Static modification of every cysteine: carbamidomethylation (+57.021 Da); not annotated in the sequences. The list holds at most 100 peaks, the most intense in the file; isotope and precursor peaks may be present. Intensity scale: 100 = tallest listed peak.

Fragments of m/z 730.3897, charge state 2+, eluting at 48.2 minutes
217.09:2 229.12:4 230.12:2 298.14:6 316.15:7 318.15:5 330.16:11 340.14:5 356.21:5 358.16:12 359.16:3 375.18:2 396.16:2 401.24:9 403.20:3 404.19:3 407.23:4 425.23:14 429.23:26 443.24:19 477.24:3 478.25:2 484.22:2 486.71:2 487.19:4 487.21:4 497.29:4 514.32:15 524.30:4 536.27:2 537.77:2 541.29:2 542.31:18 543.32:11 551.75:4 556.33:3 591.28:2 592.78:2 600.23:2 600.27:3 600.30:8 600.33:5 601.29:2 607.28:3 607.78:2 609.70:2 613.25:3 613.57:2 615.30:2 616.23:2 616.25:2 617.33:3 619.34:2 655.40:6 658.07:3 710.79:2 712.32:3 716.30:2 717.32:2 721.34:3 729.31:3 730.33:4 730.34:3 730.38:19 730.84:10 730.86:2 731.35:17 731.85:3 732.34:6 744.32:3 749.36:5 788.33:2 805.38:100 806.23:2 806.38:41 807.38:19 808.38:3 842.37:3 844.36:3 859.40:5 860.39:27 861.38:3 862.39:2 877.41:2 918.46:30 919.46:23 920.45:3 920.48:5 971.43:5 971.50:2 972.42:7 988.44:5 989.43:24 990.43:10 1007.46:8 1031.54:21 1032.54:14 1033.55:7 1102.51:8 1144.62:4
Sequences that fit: {"VSELIIPTMETAR": "99%"}
Theoretical neutral mass: 1458.7752 Da; Explained intensity: 53%; Backbone bonds with an ion: 5 of 12; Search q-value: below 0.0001; Stretches of unproven order: V1-E3, P7-T8, M9-R13
Marked peaks:
ion	m/z
y5	607.28
y7	805.38
y8	918.46
y9	1031.54
y10	1144.62
b3	316.15
b4	429.23
b5	542.31
b6	655.40
b3-H2O	298.14
b5-H2O	524.30
a5	514.32
parent++	730.38
internal-SEL	330.16
internal-SELI	443.24
b5 isotope	543.32
y7 isotope	806.38
y7 2nd isotope	807.38
y8 isotope	919.46
y9 isotope	1032.54
y9 2nd isotope	1033.55

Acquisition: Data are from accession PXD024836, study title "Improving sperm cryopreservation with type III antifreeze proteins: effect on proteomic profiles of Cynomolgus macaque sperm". Conditions of this sample: organism: Macaca fascicularis; material: sperm. The protease used was trypsin. MS/MS acquired on timsTOF Pro.